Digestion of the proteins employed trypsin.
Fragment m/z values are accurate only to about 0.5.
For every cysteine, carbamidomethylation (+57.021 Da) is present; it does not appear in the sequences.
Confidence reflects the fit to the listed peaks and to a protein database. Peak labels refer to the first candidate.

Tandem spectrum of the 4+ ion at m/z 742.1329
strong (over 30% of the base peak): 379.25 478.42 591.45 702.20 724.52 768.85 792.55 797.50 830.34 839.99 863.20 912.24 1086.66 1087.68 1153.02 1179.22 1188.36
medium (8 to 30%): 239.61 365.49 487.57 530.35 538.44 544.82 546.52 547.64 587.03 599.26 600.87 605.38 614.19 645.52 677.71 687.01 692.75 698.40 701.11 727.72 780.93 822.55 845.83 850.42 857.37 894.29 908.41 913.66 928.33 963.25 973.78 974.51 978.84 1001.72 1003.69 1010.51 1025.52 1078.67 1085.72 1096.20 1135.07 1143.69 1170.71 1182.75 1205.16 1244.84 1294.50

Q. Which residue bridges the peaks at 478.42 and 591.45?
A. The difference is 113.03, which corresponds to leucine or isoleucine (L/I), residue mass 113.08.

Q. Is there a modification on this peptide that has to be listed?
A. No, none.

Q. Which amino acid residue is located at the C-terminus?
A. Arginine, i.e. R.

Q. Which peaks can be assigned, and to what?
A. {"379.25": "y3", "478.42": "y4", "591.45": "y5", "1001.72": "y9", "797.50": "y14++", "928.33": "y16++", "978.84": "y17++", "702.20": "y18+++", "1010.51": "b8", "687.01": "b11++", "850.42": "b14++", "1096.20": "b18++", "1153.02": "b19++", "768.85": "b19+++", "1188.36": "b20++", "1244.84": "b21++", "830.34": "b21+++", "1294.50": "b22++", "912.24": "b23+++", "645.52": "y6-NH3", "1143.69": "b19-H2O++", "1179.22": "b20-H2O++", "863.20": "b22+++ or b7"}

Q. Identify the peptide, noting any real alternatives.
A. ELEKFDTFTNFLDVHQPELAIVFGR
Probability: 0.99
Competing matches: none found